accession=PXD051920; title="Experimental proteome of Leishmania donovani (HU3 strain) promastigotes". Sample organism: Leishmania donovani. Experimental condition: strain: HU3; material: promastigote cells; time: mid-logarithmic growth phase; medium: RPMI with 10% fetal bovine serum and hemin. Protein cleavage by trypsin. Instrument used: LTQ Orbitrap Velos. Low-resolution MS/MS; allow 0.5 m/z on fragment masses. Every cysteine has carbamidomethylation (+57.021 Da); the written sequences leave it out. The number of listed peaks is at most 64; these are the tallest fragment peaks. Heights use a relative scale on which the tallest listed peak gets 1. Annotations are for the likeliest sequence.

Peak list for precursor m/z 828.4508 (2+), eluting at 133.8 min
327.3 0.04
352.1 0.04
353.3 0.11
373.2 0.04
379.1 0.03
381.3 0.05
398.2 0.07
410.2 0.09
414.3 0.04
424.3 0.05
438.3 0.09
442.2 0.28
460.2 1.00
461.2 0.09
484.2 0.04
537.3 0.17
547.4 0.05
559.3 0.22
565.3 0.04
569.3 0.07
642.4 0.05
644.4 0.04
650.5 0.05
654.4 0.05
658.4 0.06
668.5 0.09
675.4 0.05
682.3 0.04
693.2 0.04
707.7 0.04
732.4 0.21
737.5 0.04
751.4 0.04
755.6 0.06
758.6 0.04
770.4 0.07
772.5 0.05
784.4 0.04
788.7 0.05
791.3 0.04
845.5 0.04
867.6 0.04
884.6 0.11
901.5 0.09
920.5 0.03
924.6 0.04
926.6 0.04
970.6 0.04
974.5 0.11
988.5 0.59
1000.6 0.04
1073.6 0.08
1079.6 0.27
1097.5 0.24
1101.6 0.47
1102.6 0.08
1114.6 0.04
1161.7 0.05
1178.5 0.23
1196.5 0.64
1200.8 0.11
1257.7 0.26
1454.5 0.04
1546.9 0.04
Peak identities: b4-H2O 381.3, b5-H2O 438.3, y4-H2O or y8-H2O 2+ 442.2, y4 460.2, y4 M+1 461.2, b6-H2O 537.3, y5 559.3, b7-H2O 650.5, y6 658.4, b7 668.5, b8-H2O 737.5, y7 772.5, b9 884.6, y8 901.5, y9 988.5, b11-H2O 1079.6, b11 1097.5, y10 1101.6, y10 M+1 1102.6, b12-H2O 1178.5, b12 1196.5, y11 1200.8, y12 1257.7
Peptide: ELGVGVISENVVPTDK
Chance of being right: 99%
Mods: none
Theoretical neutral mass: 1654.8778 Da
Observed mass: 1654.887 Da
Order not fixed by the main ion series: E1-V4, P13-K16